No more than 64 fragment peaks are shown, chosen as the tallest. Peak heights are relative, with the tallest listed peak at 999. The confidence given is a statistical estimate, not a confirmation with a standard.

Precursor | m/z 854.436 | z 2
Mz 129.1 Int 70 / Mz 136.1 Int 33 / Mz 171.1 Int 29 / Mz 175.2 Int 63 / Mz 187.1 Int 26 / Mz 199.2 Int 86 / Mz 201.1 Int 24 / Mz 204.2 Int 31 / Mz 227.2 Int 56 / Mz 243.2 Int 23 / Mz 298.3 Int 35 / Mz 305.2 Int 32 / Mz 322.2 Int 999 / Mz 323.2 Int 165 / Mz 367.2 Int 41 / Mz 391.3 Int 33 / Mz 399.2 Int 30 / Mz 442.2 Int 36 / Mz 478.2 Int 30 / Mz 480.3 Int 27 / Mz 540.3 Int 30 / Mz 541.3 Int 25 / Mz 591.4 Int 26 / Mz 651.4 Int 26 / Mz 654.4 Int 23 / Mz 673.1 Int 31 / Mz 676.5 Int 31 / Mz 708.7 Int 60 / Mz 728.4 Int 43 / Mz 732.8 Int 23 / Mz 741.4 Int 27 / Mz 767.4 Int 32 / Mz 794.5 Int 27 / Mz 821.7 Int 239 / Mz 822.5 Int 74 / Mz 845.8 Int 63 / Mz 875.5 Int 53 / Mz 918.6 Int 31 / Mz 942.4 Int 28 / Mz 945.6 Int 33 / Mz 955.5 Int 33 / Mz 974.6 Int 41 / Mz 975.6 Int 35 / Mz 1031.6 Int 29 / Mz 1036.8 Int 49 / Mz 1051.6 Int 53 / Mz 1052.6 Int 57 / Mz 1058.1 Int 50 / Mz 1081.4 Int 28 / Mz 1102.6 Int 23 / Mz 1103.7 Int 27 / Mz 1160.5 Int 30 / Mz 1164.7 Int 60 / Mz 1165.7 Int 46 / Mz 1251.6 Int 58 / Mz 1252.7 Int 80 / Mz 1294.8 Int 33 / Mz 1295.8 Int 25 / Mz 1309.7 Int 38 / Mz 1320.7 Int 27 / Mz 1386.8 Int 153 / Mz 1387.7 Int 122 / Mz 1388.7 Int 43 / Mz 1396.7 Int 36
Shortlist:
* LLANQQVFHISC[Dioxidation]FR, 90%
PTMs: dioxidation on C12 | Theoretical neutral mass: 1706.8563 Da | Bonds covered: 10 of 13 | Protein: LIM domain and actin-binding protein 1 (Lima1, Q9ERG0) | Species: Mus musculus | Order taken from the database: N4-Q5, Q6-V7
Annotation: y1 = 175.2, a2 = 199.2, b2 = 227.2, b3 = 298.3, y2-NH3 = 305.2, y2 = 322.2, b5 = 540.3, b6-NH3 = 651.4, y12++ = 741.4, b7 = 767.4, y6 = 794.5, b9 = 1051.6, b10 = 1164.7, b10 13C = 1165.7, b11 = 1251.6, b12 = 1386.8, b12 13C = 1387.7

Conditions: The biological material was derived from Mus musculus. Protease used: trypsin. How were the spectra acquired? On Orbitrap Fusion, using HCD. Low-resolution MS/MS; allow 0.5 m/z on fragment masses.